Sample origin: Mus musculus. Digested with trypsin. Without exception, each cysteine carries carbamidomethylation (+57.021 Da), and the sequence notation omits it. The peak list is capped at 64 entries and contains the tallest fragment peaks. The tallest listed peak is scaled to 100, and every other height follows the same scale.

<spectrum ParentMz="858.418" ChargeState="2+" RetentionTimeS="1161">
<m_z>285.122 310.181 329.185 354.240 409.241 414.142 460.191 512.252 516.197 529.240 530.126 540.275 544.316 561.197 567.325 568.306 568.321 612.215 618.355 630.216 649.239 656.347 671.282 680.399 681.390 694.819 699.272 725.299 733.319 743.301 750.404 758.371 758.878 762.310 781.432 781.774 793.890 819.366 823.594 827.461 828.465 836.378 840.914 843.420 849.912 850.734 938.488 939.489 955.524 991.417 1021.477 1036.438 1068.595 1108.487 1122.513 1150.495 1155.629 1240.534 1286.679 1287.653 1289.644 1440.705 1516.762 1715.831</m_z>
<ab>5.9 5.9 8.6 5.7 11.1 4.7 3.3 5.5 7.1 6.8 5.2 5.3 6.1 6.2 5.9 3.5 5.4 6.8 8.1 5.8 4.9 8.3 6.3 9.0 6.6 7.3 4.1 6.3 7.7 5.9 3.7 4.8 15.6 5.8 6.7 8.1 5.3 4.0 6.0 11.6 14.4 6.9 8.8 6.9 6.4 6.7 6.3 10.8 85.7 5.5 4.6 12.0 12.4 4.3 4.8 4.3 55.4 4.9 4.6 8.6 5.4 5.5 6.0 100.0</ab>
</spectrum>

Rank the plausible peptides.
  EAGGN(deam)MSIQFLGTVYK, probability 90%

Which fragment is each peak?
310.181 = y2 | 409.241 = y3 | 561.197 = b6 | 630.216 = b7-H2O | 680.399 = y6 | 743.301 = b8-H2O | 758.371 = y14 2+ | 793.890 = y15 2+ | 827.461 = y7 | 849.912 = prec-NH3 2+ | 938.488 = y8-NH3 | 955.524 = y8 | 1036.438 = b10 | 1068.595 = y9 | 1155.629 = y10 | 1286.679 = y11 | 1440.705 = y13-H2O | 1715.831 = prec

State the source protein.
Propionyl-CoA carboxylase alpha chain, mitochondrial (Pcca, Q91ZA3), residues 616 to 631.

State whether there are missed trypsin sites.
There are none.